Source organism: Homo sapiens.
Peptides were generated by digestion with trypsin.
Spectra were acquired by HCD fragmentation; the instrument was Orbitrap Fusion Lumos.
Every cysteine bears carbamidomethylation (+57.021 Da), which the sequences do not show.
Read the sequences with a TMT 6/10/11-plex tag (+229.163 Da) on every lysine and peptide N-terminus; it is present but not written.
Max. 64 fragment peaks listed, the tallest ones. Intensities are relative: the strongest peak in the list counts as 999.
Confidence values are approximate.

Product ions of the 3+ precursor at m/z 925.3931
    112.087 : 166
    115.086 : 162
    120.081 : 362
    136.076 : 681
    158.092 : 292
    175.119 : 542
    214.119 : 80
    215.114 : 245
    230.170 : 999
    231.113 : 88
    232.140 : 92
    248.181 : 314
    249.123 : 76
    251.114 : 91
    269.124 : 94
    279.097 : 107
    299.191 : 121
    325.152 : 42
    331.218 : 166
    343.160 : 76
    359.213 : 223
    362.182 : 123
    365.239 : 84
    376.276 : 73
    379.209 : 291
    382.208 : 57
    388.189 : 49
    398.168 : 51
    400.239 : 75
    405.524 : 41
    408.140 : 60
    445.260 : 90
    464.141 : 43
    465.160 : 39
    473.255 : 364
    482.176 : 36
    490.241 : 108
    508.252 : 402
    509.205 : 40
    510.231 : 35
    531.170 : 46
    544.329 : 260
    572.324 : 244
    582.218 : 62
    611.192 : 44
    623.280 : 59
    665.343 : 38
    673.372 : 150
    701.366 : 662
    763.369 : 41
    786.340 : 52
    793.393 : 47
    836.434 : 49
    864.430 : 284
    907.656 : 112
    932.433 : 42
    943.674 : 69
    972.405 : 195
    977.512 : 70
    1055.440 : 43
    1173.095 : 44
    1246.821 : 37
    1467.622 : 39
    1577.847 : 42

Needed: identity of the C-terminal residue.
Residue: arginine (R).

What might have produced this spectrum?
ENVEYIEREES[+79.9663]DGEYDEFGR
Match probability: 99%

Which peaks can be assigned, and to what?
175.119	y1
232.140	y2
379.209	y3
508.252	y4
623.280	y5
786.340	y6
972.405	y8
359.213	b1
473.255	b2
572.324	b3
701.366	b4
864.430	b5
977.512	b6
158.092	y1-NH3
215.114	y2-NH3
362.182	y3-NH3
490.241	y4-H2O
331.218	a1
445.260	a2
544.329	a3
673.372	a4
836.434	a5
214.119	int(NV)
279.097	int(YD)
325.152	int(NVE-H2O)
343.160	int(NVE)
408.140	int(EYD)
465.160	int(DGEY)
112.087	immonium R-NH3
120.081	immonium F
136.076	immonium Y
230.170	whole tag

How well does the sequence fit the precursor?
Calculated m/z 925.3938 implies an error of -0.7 ppm.

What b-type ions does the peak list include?
b1, b2, b3, b4, b5 and b6.